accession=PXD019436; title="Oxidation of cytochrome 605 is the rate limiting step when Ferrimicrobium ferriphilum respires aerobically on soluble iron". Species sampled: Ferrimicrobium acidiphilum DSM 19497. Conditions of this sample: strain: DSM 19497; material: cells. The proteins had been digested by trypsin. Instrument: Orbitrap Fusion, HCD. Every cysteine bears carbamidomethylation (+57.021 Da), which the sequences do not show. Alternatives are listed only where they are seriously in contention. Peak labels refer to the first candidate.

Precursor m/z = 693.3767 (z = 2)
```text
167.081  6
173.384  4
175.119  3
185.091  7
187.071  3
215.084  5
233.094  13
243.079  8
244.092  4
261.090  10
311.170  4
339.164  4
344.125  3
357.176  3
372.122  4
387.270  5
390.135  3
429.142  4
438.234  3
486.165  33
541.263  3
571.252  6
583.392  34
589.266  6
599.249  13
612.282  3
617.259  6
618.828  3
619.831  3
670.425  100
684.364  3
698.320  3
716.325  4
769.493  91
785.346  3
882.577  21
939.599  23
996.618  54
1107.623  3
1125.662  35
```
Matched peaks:
* 175.119 = y1 +R
* 387.270 = y3 +LV
* 583.392 = y5 +PV
* 670.425 = y6 +S
* 769.493 = y7 +V
* 882.577 = y8 +L
* 939.599 = y9 +G
* 996.618 = y10 +G
* 1125.662 = y11 +E
* 261.090 = b2 +EM
* 390.135 = b3 +E
* 617.259 = b6 +GGL
* 716.325 = b7 +V
* 243.079 = b2-18
* 372.122 = b3-18
* 429.142 = b4-18
* 486.165 = b5-18
* 599.249 = b6-18
* 698.320 = b7-18
* 785.346 = b8-18
* 233.094 = a2
* 589.266 = a6
* 684.364 = parent-18^2
* 167.081 = internal SP-18
* 185.091 = internal SP
* 187.071 = internal EG
* 244.092 = internal EGG
* 357.176 = internal EGGL
Suggested sequence: EMEGGLVSPVLVR
Confidence in the match: 99%
PTMs: none; Elemental formula: C60H104N16O19S; Calculated monoisotopic mass: 1384.7384 Da; Precursor mass error: +0.3 ppm; Intensity explained: 92%; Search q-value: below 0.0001; From protein: 1,2-phenylacetyl-CoA epoxidase, subunit E (paaE, A0A0D8FXB6); Position in protein: 91-103; Stretches of unproven order: E1-M2, P9-V10, L11-V12